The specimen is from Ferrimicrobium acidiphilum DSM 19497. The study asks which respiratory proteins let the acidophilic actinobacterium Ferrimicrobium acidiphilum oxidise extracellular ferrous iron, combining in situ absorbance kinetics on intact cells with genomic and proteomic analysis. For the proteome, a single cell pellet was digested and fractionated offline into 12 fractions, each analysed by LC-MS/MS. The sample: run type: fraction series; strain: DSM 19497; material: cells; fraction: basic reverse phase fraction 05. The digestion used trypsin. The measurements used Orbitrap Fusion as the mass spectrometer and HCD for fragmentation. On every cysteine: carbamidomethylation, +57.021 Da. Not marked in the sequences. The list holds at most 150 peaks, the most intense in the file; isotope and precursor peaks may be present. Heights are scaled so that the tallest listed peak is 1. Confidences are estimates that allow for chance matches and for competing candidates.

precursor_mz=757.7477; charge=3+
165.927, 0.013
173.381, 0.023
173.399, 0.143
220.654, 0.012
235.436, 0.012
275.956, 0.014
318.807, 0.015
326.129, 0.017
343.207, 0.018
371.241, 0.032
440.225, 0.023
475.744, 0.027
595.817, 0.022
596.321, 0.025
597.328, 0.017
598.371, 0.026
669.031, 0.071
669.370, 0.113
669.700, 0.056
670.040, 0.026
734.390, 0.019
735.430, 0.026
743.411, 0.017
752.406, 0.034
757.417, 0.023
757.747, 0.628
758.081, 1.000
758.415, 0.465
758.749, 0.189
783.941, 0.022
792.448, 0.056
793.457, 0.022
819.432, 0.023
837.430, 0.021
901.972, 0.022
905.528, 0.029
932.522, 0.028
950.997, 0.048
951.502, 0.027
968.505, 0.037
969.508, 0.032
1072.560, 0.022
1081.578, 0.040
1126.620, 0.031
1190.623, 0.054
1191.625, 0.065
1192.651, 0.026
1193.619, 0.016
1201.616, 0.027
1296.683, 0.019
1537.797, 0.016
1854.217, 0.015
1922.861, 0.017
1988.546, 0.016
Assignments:
371.241: y(3)
598.371: y(5)
735.430: y(6)
757.747: precursor(3+)
758.081: precursor(3+) M+1
758.415: precursor(3+) M+2
758.749: precursor(3+) M+3
792.448: y(7)
793.457: y(7) M+1
819.432: b(7)
837.430: b(15)(2+)
905.528: y(8)
932.522: b(8)
950.997: b(17)(2+)
951.502: b(17)(2+) M+1
1192.651: y(11)
Candidate peptides:
1. YREVLGTLFSEALGHQVPVR | 90%
Formula: C103H163N29O29
Theoretical neutral mass: 2270.2172 Da
Explained intensity: 69%
Cleavages seen: 8 of 19
Protein match: Chromosomal replication initiator protein DnaA (dnaA1, A0A0D8FTJ1)
Protein positions: 58-77
Taxon: Ferrimicrobium acidiphilum
Stretches of unproven order: Y1-T7, S10-A12, Q16-V17, P18-R20